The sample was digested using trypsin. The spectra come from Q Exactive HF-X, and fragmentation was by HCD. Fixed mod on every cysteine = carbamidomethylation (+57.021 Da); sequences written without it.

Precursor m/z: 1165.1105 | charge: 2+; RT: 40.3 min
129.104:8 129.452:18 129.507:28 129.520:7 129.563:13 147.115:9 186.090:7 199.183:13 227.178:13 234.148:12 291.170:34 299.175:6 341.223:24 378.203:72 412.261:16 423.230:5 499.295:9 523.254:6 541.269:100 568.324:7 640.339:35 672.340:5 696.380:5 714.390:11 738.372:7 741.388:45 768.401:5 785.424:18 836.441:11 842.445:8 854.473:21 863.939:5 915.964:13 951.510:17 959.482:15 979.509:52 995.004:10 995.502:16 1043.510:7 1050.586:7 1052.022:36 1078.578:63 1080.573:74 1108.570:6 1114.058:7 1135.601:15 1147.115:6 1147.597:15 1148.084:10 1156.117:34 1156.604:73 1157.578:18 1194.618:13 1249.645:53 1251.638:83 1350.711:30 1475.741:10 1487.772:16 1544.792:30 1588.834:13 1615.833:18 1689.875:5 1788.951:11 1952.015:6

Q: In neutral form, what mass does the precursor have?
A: 2328.206 Da. Working: subtract the proton mass 1.00728 from the m/z, then multiply by 2.

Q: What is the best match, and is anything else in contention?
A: IINASSQAGHVGNPELTVYSGSK
Probability correct: 99%

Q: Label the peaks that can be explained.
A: 129.104: y1-H2O, 147.115: y1, 186.090: internal NA, 199.183: a2, 227.178: b2, 234.148: y2, 291.170: y3, 299.175: internal INA, 341.223: b3, 378.203: y4, 412.261: b4, 499.295: b5, 523.254: y5-H2O, 541.269: y5, 640.339: y6, 696.380: b7-H2O, 714.390: b7, 738.372: b15²⁺, 741.388: y7, 768.401: b8-NH3, 785.424: b8, 836.441: b17-H2O²⁺, 842.445: b9, 854.473: y8, 863.939: y17-NH3²⁺, 915.964: y18²⁺, 951.510: a10, 959.482: y19²⁺, 979.509: b10, 995.004: y20²⁺, 995.502: y20²⁺ isotope, 1043.510: y21-NH3²⁺, 1050.586: a11, 1052.022: y21²⁺, 1078.578: b11, 1080.573: y10, 1108.570: y22²⁺, 1135.601: b12, 1156.604: p-NH3²⁺, 1194.618: y11, 1249.645: b13, 1251.638: y12, 1350.711: y13, 1475.741: b15, 1487.772: y14, 1544.792: y15, 1588.834: b16, 1615.833: y16, 1689.875: b17, 1788.951: b18, 1952.015: b19

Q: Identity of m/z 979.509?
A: The ion b10 gives the peak at m/z 979.509; it corresponds to the first 10 residues (IINASSQAGH), charge 1+.